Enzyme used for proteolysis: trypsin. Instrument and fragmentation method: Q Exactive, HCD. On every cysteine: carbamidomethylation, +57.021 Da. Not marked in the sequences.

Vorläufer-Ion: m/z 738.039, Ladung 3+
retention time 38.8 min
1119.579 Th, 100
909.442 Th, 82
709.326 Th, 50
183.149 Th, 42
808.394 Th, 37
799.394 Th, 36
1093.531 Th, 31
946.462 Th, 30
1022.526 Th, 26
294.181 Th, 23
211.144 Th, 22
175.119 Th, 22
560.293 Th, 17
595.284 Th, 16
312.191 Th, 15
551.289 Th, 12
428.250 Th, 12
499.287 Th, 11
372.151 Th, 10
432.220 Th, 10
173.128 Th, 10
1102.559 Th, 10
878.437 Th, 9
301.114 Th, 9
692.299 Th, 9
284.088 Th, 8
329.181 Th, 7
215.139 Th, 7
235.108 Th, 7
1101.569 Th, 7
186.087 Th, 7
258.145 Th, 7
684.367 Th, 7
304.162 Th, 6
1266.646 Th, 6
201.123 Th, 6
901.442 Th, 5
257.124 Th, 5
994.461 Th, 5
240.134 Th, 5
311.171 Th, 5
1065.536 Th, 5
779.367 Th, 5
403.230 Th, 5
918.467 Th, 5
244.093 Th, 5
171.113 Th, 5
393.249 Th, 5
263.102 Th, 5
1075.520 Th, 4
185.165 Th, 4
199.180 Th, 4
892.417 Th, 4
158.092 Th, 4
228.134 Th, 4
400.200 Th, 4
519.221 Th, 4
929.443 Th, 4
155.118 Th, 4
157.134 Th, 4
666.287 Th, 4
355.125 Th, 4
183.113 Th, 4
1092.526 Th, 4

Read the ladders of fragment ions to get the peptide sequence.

Precursor (3+) at m/z 738.039: neutral mass 2211.095 Da.

y ladder, read from the C-terminal end, beginning with water plus a proton (19.018):
y1 175.119: +156.101 = R
y2 304.162: +129.043 = E
y3 432.220: +128.058 = Q
y4 595.284: +163.064 = Y
y5 709.326: +114.042 = N
y6 808.394: +99.068 = V
y7 909.442: +101.048 = T
y8 1022.526: +113.084 = L/I
y9 1119.579: +97.053 = P
y10 1266.646: +147.067 = F
Mass difference, last y ion to MH+: 945.46 = an unassigned stretch

b fragments, read from the N-terminus, starting with one proton (1.007):
b2 258.145: +257.138 = maybe E + K, or R + T; order not shown
b3 329.181: +71.036 = A
b4 428.250: +99.069 = V
b5 499.287: +71.037 = A
b7 684.367: +185.080 = maybe A + N, or G + Q; order not shown
b8 799.394: +115.027 = D
b9 946.462: +147.068 = F
b10 1093.531: +147.069 = F

From these steps alone: <gap 257.138>AVA<gap 185.080>DFFPLTVNYQER. L is written for L/I.

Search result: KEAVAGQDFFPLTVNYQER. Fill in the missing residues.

Gap 257.138 -> KE (257.138)
Gap 185.080 -> GQ (185.080)
Whole peptide: calculated 2211.096 Da, measured 2211.095.

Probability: 0.99
Marked peaks:
175.119: y1 +R
304.162: y2 +E
432.220: y3 +Q
595.284: y4 +Y
709.326: y5 +N
808.394: y6 +V
909.442: y7 +T
1022.526: y8 +L
1119.579: y9 +P
560.293: y9++
1266.646: y10 +F
258.145: b2 +KE
329.181: b3 +A
428.250: b4 +V
499.287: b5 +A
684.367: b7 +GQ
799.394: b8 +D
400.200: b8++
946.462: b9 +F
1093.531: b10 +F
158.092: y1-NH3
692.299: y5-NH3
892.417: y7-NH3
1101.569: y9-H2O
1102.559: y9-NH3
551.289: y9-H2O++
240.134: b2-H2O
311.171: b3-H2O
929.443: b9-NH3
1075.520: b10-H2O
918.467: a9
1065.536: a10
171.113: AV internal
173.128: TV-CO internal
183.113: TV-H2O internal
183.149: PL-CO internal
186.087: GQ internal
201.123: TV internal
211.144: PL internal
215.139: LT internal
228.134: VAG internal
235.108: DF-CO internal
244.093: QD internal
257.124: AGQ internal
263.102: DF internal
294.181: PLT-H2O internal
301.114: GQD internal
312.191: PLT internal
372.151: AGQD internal